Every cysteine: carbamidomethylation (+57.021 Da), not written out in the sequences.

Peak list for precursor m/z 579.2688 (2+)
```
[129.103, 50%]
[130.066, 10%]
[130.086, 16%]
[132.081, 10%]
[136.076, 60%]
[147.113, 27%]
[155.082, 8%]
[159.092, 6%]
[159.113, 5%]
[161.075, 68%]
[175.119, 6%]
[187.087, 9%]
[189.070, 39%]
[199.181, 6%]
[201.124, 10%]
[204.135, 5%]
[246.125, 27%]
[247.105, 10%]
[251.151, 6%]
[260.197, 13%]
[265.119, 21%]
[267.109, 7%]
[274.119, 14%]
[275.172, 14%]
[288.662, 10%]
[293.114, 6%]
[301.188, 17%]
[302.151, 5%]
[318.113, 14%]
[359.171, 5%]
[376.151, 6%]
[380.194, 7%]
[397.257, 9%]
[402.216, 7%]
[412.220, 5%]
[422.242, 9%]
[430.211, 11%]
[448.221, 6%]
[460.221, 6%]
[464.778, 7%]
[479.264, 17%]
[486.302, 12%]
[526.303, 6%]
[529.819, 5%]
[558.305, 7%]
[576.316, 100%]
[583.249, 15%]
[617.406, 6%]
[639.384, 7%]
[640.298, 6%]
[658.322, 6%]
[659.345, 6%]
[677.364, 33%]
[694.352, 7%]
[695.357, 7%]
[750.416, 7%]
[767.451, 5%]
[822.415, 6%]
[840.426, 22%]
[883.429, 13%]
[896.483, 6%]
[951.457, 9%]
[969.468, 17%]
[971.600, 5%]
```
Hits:
* GMEYTPGFGAK [99%]
Mods: none
Formula: C52H76N12O16S
Species: Bombyx mori
Precursor neutral mass: 1156.523 Da
Residues whose order the peaks leave open: G1-M2, G9-A10
Peaks accounted for:
```
[129.103, 50%] "y(1)-H2O+"
[130.066, 10%] "?"
[130.086, 16%] "y(1)-NH3+"
[132.081, 10%] "?"
[136.076, 60%] "imm Y"
[147.113, 27%] "y(1)+"
[155.082, 8%] "internal PG"
[159.092, 6%] "?"
[159.113, 5%] "?"
[161.075, 68%] "a(2)+"
[175.119, 6%] "?"
[187.087, 9%] "?"
[189.070, 39%] "b(2)+"
[199.181, 6%] "?"
[201.124, 10%] "y(2)-NH3+"
[204.135, 5%] "?"
[246.125, 27%] "?"
[247.105, 10%] "?"
[251.151, 6%] "?"
[260.197, 13%] "?"
[265.119, 21%] "internal YT"
[267.109, 7%] "?"
[274.119, 14%] "?"
[275.172, 14%] "y(3)+"
[288.662, 10%] "y(6)++"
[293.114, 6%] "?"
[301.188, 17%] "?"
[302.151, 5%] "internal PGF"
[318.113, 14%] "b(3)+"
[359.171, 5%] "internal PGFG"
[376.151, 6%] "?"
[380.194, 7%] "?"
[397.257, 9%] "?"
[402.216, 7%] "?"
[412.220, 5%] "?"
[422.242, 9%] "y(4)+"
[430.211, 11%] "internal PGFGA"
[448.221, 6%] "?"
[460.221, 6%] "?"
[464.778, 7%] "?"
[479.264, 17%] "y(5)+"
[486.302, 12%] "?"
[526.303, 6%] "?"
[529.819, 5%] "?"
[558.305, 7%] "?"
[576.316, 100%] "y(6)+"
[583.249, 15%] "?"
[617.406, 6%] "?"
[639.384, 7%] "?"
[640.298, 6%] "?"
[658.322, 6%] "?"
[659.345, 6%] "?"
[677.364, 33%] "y(7)+"
[694.352, 7%] "?"
[695.357, 7%] "?"
[750.416, 7%] "?"
[767.451, 5%] "?"
[822.415, 6%] "y(8)-H2O+"
[840.426, 22%] "y(8)+"
[883.429, 13%] "?"
[896.483, 6%] "?"
[951.457, 9%] "y(9)-H2O+"
[969.468, 17%] "y(9)+"
[971.600, 5%] "?"
```
Probable co-eluting peptide: EYKGPTYEQLEHLK, 3+, precursor 578.96. Ions: y(2)+ 260.20, b(2)+ 293.11, y(3)+ 397.26, y(4)+ 526.30, y(5)+ 639.38, y(7)+ 896.48

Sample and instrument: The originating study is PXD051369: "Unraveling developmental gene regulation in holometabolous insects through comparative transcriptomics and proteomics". Derived from Bombyx mori. Enzyme used for proteolysis: trypsin. Run on Orbitrap Exploris 480, fragmented with HCD.